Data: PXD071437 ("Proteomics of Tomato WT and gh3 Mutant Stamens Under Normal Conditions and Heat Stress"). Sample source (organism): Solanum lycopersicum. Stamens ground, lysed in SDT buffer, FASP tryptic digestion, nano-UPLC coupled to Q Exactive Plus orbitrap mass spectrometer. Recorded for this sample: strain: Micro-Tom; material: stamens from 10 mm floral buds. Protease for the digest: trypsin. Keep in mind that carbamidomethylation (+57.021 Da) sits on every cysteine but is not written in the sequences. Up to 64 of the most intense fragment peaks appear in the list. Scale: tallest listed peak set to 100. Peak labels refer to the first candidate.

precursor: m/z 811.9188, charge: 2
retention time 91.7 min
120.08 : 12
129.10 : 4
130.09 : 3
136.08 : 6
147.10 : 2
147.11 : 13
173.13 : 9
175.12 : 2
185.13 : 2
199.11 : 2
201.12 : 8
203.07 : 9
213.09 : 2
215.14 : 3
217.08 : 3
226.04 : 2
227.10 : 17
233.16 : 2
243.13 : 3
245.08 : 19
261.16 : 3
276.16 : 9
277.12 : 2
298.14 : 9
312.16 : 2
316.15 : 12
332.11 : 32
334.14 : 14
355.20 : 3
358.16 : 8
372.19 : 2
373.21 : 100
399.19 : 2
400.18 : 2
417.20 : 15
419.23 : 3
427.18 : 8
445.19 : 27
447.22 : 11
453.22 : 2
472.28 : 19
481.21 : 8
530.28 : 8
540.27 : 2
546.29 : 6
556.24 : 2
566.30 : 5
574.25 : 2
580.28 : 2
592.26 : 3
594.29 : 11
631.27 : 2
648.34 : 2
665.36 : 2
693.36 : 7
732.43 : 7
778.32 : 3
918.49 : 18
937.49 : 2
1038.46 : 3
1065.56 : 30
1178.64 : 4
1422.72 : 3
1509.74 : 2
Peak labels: 147.11 -> y1 +K, 276.16 -> y2 +E, 373.21 -> y3 +P, 472.28 -> y4 +V, 732.43 -> y6 +FI, 918.49 -> y8 +GE, 1065.56 -> y9 +F, 1178.64 -> y10 +I, 1422.72 -> y12 +DE, 1509.74 -> y13 +S, 201.12 -> b2 +IS, 316.15 -> b3 +D, 445.19 -> b4 +E, 129.10 -> y1-H2O, 130.09 -> y1-NH3, 355.20 -> y3-H2O, 298.14 -> b3-H2O, 427.18 -> b4-H2O, 540.27 -> b5-H2O, 173.13 -> a2, 417.20 -> a4, 199.11 -> int. PE-CO, 203.07 -> int. SD, 215.14 -> int. EI-CO, 217.08 -> int. DE-CO, 227.10 -> int. PE, 233.16 -> int. IF-CO, 243.13 -> int. EI, 245.08 -> int. DE, 261.16 -> int. IF, 277.12 -> int. EF, 332.11 -> int. SDE, 334.14 -> int. FGE, 358.16 -> int. DEI, 447.22 -> int. EIFG, 481.21 -> int. FGEF, 120.08 -> immonium F
Interpretation: ISDEIFGEFIVPEK, 99%
Mods: none | Theoretical neutral mass: 1621.8239 Da | Mass error: -0.5 ppm | Backbone bonds with an ion: 11 of 13 | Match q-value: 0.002 | From protein: Threonine dehydratase 2 biosynthetic, chloroplastic (TD2, P25306) | Precursor neutral mass: 1621.823 Da | Cleavage: one end was not made by the enzyme